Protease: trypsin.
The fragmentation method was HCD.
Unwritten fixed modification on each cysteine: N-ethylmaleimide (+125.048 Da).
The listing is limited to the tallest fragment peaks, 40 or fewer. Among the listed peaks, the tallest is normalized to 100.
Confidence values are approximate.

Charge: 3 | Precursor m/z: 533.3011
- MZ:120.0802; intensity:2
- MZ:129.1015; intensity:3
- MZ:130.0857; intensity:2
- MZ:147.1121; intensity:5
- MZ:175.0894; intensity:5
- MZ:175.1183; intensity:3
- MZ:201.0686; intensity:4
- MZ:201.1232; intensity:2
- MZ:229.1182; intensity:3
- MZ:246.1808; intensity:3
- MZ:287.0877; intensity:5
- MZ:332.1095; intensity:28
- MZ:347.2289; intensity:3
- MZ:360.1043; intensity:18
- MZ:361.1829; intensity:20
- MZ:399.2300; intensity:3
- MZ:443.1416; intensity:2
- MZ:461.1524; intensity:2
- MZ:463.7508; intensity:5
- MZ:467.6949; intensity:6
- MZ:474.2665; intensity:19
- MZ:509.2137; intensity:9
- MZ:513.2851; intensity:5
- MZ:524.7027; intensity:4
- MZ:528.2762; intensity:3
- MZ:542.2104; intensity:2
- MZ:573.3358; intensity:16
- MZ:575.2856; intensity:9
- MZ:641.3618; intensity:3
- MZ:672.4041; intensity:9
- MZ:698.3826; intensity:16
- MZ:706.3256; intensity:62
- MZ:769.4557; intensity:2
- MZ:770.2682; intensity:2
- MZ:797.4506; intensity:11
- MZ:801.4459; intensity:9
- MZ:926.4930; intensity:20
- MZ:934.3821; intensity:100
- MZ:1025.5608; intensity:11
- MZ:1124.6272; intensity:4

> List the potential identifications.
{"RLEELGVEVVLGER": "confident, 99%"}

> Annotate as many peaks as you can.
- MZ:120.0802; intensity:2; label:?
- MZ:129.1015; intensity:3; label:?
- MZ:130.0857; intensity:2; label:?
- MZ:147.1121; intensity:5; label:?
- MZ:175.0894; intensity:5; label:?
- MZ:175.1183; intensity:3; label:y1
- MZ:201.0686; intensity:4; label:?
- MZ:201.1232; intensity:2; label:?
- MZ:229.1182; intensity:3; label:?
- MZ:246.1808; intensity:3; label:?
- MZ:287.0877; intensity:5; label:?
- MZ:332.1095; intensity:28; label:?
- MZ:347.2289; intensity:3; label:?
- MZ:360.1043; intensity:18; label:?
- MZ:361.1829; intensity:20; label:y3
- MZ:399.2300; intensity:3; label:b3
- MZ:443.1416; intensity:2; label:?
- MZ:461.1524; intensity:2; label:?
- MZ:463.7508; intensity:5; label:b8++
- MZ:467.6949; intensity:6; label:?
- MZ:474.2665; intensity:19; label:y4
- MZ:509.2137; intensity:9; label:?
- MZ:513.2851; intensity:5; label:b9++
- MZ:524.7027; intensity:4; label:?
- MZ:528.2762; intensity:3; label:b4
- MZ:542.2104; intensity:2; label:?
- MZ:573.3358; intensity:16; label:y5
- MZ:575.2856; intensity:9; label:?
- MZ:641.3618; intensity:3; label:b5
- MZ:672.4041; intensity:9; label:y6
- MZ:698.3826; intensity:16; label:b6
- MZ:706.3256; intensity:62; label:?
- MZ:769.4557; intensity:2; label:a7
- MZ:770.2682; intensity:2; label:?
- MZ:797.4506; intensity:11; label:b7
- MZ:801.4459; intensity:9; label:y7
- MZ:926.4930; intensity:20; label:b8
- MZ:934.3821; intensity:100; label:?
- MZ:1025.5608; intensity:11; label:b9
- MZ:1124.6272; intensity:4; label:b10